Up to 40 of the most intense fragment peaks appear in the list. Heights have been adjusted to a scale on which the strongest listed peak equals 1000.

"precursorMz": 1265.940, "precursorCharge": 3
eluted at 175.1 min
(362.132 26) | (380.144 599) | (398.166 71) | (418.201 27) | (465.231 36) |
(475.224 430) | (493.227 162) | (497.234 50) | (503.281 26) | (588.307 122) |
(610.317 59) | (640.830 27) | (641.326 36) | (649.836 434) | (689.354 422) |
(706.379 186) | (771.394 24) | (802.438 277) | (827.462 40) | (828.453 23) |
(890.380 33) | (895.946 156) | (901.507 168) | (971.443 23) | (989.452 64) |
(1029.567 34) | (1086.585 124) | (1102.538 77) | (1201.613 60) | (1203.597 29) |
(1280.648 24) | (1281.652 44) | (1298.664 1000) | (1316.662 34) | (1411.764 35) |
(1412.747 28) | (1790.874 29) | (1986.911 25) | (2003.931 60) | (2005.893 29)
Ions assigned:
418.201  y3+ +NER
475.224  y4+ +G
588.307  y5+ +I
689.354  y6+ +T
802.438  y7+ +I
901.507  y8+ +V
1029.567  y9+ +Q
1086.585  y10+ +G
1201.613  y11+ +D
1298.664  y12+ +P
649.836  y12++
706.379  y13++ +L
1790.874  y16+ +SYE
895.946  y16++
1280.648  y12-H2O+
640.830  y12-H2O++
641.326  y12-NH3++
362.132  internal SYE-H2O
380.144  internal SYE
398.166  internal PDGQ
493.227  internal SYEL
497.234  internal PDGQV
610.317  internal PDGQVI
Hits:
  LDFEQ[+0.9840]EMVRAAASSSPERSYELPDGQVITIGNER	30%
  LDFEQEMVRAAASSSPERSYELPDGQVITIGNER isolated at M+1	30%
  LDFEQEMVRAAASSSPER[+0.9840]SYELPDGQVITIGNER	30%
Precursor neutral mass: 3794.798 Da

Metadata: The origin of the sample is Homo sapiens. Fragmentation mode: HCD.